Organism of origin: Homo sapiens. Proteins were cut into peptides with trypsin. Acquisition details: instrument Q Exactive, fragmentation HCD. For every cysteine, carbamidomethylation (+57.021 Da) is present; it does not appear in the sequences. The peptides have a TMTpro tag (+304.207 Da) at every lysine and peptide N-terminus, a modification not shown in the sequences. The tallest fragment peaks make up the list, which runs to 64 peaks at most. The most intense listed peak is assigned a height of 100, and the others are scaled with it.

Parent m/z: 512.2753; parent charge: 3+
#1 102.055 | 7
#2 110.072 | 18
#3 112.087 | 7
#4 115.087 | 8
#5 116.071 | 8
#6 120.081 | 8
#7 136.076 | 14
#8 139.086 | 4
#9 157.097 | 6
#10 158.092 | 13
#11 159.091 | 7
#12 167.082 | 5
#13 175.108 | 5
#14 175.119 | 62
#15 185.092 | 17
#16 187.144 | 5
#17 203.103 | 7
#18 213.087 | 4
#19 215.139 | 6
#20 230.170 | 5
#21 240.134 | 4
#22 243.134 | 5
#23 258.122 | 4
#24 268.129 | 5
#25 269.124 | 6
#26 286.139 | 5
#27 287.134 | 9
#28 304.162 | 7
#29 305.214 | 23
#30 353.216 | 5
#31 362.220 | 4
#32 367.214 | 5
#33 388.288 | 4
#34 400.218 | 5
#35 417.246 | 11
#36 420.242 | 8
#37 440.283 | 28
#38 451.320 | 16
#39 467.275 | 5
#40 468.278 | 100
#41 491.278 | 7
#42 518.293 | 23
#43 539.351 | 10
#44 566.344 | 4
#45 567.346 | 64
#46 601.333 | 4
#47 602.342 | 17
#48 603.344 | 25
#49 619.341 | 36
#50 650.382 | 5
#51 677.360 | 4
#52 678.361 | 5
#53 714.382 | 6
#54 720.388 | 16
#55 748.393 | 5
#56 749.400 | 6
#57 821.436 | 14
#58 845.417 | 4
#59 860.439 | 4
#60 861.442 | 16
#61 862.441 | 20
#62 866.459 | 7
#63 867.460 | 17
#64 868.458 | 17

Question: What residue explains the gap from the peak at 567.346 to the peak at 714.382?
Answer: With a residue mass of 147.035, methionine (M) with oxidation matches the gap of 147.036.

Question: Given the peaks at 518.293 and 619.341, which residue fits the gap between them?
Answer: The peaks are 101.048 apart, matching threonine (T) with residue mass 101.048.

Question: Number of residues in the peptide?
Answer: 10 residues in total.

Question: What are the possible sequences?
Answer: YVM[Oxidation]TTTTLER (confidence 99%)

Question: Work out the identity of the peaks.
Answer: 175.119: y1; 304.162: y2; 417.246: y3; 518.293: y4; 619.341: y5; 720.388: y6; 821.436: y7; 468.278: b1; 567.346: b2; 714.382: b3; 158.092: y1-NH3; 287.134: y2-NH3; 400.218: y3-NH3; 601.333: y5-H2O; 650.382: b3-CH4SO; 440.283: a1; 539.351: a2; 175.108: internal TT-CO; 185.092: internal TT-H2O; 187.144: internal TL-CO; 203.103: internal TT; 215.139: internal TL; 243.134: internal LE; 102.055: imm E; 112.087: imm R-NH3; 136.076: imm Y; 305.214: cleaved tag

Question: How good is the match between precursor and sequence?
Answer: Theoretical m/z 512.2751; mass error +0.5 ppm.

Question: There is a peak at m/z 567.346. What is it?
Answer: The peak at m/z 567.346 is b2: the first 2 residues (YV), charge 1+.

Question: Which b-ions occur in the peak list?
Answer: b1, b2 and b3.